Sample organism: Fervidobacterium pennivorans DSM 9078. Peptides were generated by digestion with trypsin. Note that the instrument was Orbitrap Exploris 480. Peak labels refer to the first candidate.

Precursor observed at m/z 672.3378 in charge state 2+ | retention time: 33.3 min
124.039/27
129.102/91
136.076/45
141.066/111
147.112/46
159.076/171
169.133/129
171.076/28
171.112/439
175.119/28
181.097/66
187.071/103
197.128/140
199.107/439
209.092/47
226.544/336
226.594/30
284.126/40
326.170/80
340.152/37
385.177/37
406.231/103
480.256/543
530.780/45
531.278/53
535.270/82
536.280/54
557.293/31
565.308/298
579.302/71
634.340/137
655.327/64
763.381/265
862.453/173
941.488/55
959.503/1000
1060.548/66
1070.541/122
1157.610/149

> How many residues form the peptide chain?
Peptide length = 13 residues.

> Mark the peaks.
147.112,y1
406.231,y4
535.270,y5
634.340,y6
763.381,y7
862.453,y8
959.503,y9
480.256,y9^2
1060.548,y10
530.780,y10^2
1157.610,y11
579.302,y11^2
187.071,b2
284.126,b3
385.177,b4
129.102,y1-H2O
941.488,y9-H2O
159.076,a2
169.133,int. PV-CO
171.112,int. PT-CO
181.097,int. PT-H2O
197.128,int. PV
199.107,int. PT
326.170,int. PVE
655.327,int. PVEVET
531.278,y10^2 M+1

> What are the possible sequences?
GEPTPVEVETGTK, probability 0.99

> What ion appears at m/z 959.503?
Assignment for m/z 959.503: y9, i.e. the last 9 residues (PVEVETGTK), charge 1+.

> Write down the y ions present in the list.
y1, y4, y5, y6, y7, y8, y9, y10 and y11.